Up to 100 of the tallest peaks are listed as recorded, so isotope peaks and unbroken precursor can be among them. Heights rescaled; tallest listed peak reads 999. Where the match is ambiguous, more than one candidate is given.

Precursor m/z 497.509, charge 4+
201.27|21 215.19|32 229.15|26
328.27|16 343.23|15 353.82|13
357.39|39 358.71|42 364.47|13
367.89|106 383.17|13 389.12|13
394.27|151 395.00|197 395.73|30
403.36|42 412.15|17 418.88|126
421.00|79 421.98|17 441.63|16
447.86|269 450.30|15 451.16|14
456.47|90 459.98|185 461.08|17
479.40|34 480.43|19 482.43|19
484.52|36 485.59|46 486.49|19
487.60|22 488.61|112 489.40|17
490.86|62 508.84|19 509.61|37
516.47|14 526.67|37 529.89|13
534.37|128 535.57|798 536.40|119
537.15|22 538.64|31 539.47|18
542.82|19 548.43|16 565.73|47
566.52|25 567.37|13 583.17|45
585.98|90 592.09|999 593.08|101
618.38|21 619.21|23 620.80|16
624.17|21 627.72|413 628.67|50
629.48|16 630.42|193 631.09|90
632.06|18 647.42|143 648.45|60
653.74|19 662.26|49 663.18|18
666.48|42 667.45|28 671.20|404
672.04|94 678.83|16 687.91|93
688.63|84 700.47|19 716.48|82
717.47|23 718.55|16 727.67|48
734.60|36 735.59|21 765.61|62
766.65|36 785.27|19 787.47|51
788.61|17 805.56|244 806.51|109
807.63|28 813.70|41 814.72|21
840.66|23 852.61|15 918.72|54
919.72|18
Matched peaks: b2 = 215.19, b7^2+ = 367.89, y12^3+ = 418.88, y13^3+ = 447.86, y8^2+ = 456.47, b9^2+ = 459.98, b5 = 534.37, y10^2+ = 535.57, y11^2+ or y17^3+ = 592.09, y12^2+ = 627.72, y18^3+ or b6-17 = 630.42, b13^2+ = 631.09, b6 = 647.42, b6 iso1 = 648.45, y13^2+ = 671.20, b7-18 = 716.48, b7-18 iso1 = 717.47, b7 = 734.60, b7 iso1 = 735.59, b8-18 = 787.47, b8-18 iso1 = 788.61, b8 = 805.56, b8 iso1 = 806.51, y16^2+ = 813.70, y7 = 840.66, b9 = 918.72, b9 iso1 = 919.72
Possible identities:
- VDFGDISALASALEEHGKK	confident, 99%
PTMs: none
Molecular formula: C87H139N23O30
Calculated mass: 1986.0058 Da
Share of listed intensity explained: 64%
Cleavages seen: 10 of 18
Neutral mass: 1986.007 Da

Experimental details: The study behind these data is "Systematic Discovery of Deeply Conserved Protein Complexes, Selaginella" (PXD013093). Sample source (organism): Selaginella moellendorffii. Sample details: run type: fraction series; material: green tissue; extract: native protein extract, size exclusion chromatography; fraction: SEC fraction 20. Peptides were produced with trypsin as the protease. The instrument was Orbitrap Fusion Lumos. The fragment scans are low resolution (about ±0.5 m/z).